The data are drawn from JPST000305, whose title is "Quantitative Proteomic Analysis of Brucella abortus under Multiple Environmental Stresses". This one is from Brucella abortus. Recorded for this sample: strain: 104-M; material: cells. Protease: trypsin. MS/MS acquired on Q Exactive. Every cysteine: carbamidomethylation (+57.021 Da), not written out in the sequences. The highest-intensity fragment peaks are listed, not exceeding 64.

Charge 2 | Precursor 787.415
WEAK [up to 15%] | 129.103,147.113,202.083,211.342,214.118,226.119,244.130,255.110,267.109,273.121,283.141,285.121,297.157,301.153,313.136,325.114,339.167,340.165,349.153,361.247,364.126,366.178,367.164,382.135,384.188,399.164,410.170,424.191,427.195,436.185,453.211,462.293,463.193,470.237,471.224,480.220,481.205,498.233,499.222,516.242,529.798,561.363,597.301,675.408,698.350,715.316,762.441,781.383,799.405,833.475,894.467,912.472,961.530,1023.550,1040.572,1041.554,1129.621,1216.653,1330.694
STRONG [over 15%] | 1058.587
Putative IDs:
* GSVNSAPQASNVTTLK (very strong)
Modifications: none | Chemical formula: C65H112N20O25 | Monoisotopic mass: 1572.8107 Da | Share of listed intensity explained: 78% | Bond coverage: 12 of 15 | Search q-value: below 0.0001 | Source protein: Vitamin B12-dependent ribonucleotide reductase (BruAb1_1048, Q57D87) | Position in protein: 1132-1147 | Precursor neutral mass: 1572.815 Da | Stretches of unproven order: G1-V3, T14-L15
Ions assigned: 129.103 y1-H2O | 147.113 y1 | 202.083 internal NS | 214.118 internal VN | 226.119 b3-H2O | 244.130 b3 | 255.110 internal NSA-H2O | 273.121 internal NSA | 283.141 internal SVN-H2O | 297.157 internal APQ | 301.153 internal SVN | 340.165 b4-H2O | 361.247 y3 | 384.188 internal SAPQ | 427.195 b5-H2O | 462.293 y4 | 498.233 b6-H2O | 499.222 b6-NH3 | 516.242 b6 | 529.798 y10^2 | 561.363 y5 | 597.301 internal PQASNV | 675.408 y6 | 762.441 y7 | 833.475 y8 | 961.530 y9 | 1040.572 y10-H2O | 1041.554 y10-NH3 | 1058.587 y10 | 1129.621 y11 | 1216.653 y12 | 1330.694 y13